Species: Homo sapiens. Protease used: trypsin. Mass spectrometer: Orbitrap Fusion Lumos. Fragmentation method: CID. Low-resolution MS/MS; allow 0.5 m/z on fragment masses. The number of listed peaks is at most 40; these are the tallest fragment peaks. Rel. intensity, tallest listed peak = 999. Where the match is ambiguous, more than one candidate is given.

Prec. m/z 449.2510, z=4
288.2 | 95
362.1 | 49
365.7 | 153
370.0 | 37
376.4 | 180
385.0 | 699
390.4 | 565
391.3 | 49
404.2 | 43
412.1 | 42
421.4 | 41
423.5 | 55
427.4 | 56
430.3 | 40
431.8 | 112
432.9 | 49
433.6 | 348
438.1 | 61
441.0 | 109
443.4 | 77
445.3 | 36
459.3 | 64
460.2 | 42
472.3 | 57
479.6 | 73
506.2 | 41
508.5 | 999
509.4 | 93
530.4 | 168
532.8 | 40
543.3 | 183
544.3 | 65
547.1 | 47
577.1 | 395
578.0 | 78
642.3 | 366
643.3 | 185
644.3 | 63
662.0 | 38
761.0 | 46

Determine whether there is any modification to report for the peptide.
Yes. What should be reported: a TMT 6/10/11-plex tag on the N-terminus.

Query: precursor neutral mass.
1792.975 Da, the result of (m/z minus 1.00728) times 4.

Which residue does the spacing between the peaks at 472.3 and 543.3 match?
Taking the difference yields 71.0, in agreement with alanine (A), residue mass 71.0.

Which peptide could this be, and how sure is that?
{"(tmt)-EIAVHIGDRDNAVR": "99%"}

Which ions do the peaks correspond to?
  459.3 y4
  365.7 y6(2+)
  508.5 y9(2+)
  577.1 y10(2+)
  385.0 y10(3+)
  662.0 y12(2+)
  472.3 b2
  543.3 b3
  642.3 b4
  390.4 b5(2+)
  532.8 b8(2+)
  761.0 b12(2+)
  544.3 b3 13C
  643.3 b4 13C

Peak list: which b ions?
b2, b3, b4, b5, b8 and b12.

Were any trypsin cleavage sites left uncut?
1 missed, following R9.